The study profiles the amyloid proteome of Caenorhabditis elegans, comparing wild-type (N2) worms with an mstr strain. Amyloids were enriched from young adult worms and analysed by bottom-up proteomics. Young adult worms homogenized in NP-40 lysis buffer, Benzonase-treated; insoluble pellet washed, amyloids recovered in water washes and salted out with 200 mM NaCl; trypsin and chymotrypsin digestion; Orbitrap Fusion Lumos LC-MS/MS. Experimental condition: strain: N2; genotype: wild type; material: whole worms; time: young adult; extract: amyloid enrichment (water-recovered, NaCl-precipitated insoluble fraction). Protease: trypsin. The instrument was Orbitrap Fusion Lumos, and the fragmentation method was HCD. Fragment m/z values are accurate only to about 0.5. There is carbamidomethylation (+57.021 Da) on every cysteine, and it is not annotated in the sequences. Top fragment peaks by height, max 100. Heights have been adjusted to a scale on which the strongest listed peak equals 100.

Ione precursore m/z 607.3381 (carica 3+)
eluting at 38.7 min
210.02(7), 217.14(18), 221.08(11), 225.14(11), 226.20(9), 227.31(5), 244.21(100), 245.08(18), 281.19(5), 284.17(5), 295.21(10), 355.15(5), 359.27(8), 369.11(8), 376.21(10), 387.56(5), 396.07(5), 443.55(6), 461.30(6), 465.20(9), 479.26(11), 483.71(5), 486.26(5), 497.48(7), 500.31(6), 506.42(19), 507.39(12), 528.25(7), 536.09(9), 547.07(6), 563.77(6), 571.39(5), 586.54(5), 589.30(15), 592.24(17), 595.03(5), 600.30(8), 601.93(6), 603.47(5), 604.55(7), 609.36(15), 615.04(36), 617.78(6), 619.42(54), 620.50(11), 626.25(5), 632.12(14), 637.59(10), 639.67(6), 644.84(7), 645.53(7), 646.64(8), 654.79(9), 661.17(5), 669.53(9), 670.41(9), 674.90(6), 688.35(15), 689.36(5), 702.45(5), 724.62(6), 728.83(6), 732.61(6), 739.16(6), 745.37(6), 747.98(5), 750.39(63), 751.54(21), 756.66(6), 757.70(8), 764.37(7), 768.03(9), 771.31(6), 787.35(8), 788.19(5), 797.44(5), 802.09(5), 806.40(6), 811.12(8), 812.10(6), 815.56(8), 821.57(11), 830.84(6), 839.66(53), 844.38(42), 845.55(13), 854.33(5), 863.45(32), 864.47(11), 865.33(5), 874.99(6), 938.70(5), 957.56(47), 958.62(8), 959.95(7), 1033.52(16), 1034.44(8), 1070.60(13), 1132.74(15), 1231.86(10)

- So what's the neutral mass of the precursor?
  A neutral mass of 1818.992 Da follows from (m/z − 1.00728) × 3.

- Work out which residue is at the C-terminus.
  The residue is lysine (K).

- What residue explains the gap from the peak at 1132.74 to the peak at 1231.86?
  It works out to 99.12, which fits valine (V) (residue mass 99.07).

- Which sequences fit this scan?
  AAGSSSKVVGILMIFDPK [0.99]

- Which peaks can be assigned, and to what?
  244.21: y2 | 295.21: b7^2 | 359.27: y3 | 461.30: b6 | 479.26: b11^2 | 506.42: y4 | 536.09: b12^2 | 589.30: b7 | 619.42: y5 | 620.50: y5 iso1 | 670.41: b8-H2O | 688.35: b8 | 689.36: b8 iso1 | 750.39: y6 | 751.54: y6 iso1 | 787.35: b9 | 811.12: y15^2 | 839.66: y16^2 | 844.38: b10 | 845.55: b10 iso1 | 863.45: y7 | 864.47: y7 iso1 | 874.99: y17^2 | 957.56: b11 | 1033.52: y9 | 1034.44: y9 iso1 | 1070.60: b12 | 1132.74: y10 | 1231.86: y11

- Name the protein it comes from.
  Secreted protein (perm-2, O44145), residues 155 to 172.

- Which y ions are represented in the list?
  y2, y3, y4, y5, y6, y7, y9, y10, y11, y15, y16 and y17.

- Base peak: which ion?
  m/z 244.21 is labelled y2, which refers to the last 2 residues (PK), charge 1+.